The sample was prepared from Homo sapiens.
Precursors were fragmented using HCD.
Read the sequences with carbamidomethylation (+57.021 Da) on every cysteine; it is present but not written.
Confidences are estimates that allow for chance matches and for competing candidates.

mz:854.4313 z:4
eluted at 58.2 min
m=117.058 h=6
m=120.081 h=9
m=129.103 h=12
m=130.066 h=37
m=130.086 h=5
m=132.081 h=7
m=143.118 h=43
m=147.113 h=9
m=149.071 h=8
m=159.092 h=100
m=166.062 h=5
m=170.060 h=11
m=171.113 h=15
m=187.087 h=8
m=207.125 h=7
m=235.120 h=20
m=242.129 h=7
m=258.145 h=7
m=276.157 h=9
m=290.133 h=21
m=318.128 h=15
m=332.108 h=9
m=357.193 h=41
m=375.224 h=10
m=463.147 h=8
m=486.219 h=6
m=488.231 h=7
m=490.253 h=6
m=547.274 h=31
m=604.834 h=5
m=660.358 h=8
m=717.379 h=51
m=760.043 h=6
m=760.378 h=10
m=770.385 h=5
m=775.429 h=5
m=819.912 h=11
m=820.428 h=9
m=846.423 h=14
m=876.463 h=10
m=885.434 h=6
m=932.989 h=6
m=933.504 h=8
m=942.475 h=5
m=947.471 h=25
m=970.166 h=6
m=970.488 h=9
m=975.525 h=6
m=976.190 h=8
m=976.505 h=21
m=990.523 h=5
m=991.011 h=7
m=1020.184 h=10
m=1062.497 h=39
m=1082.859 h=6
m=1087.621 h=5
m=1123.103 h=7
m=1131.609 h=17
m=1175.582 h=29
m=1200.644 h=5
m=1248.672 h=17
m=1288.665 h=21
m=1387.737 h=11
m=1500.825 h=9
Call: (carb)-IWMWCVPHPSKPNHTLVLLDTEGLGDVEK
Probability: 0.99
Other candidates: nothing close
Modified residues: carbamylation on the N-terminus
Chemical formula: C154H236N40O44S2
Calculated monoisotopic mass: 3413.6901 Da
Matched intensity: 62%
Bond coverage: 17 of 28
Organism: Homo sapiens
Assigned peaks:
mz,ion
147.113,y1
276.157,y2
375.224,y3
490.253,y4
547.274,y5
660.358,y6
717.379,y7
846.423,y8
947.471,y9
1062.497,y10
1175.582,y11
1288.665,y12
1387.737,y13
1500.825,y14
975.525,y18++
1131.609,y21++
1248.672,y23++
130.086,y1-NH3
258.145,y2-H2O
1123.103,y21-NH3++
129.103,a1
143.118,GL-CO internal
171.113,GL internal
207.125,PH-CO internal
235.120,PH internal
290.133,WM-CO internal
318.128,WM internal
159.092,imm. W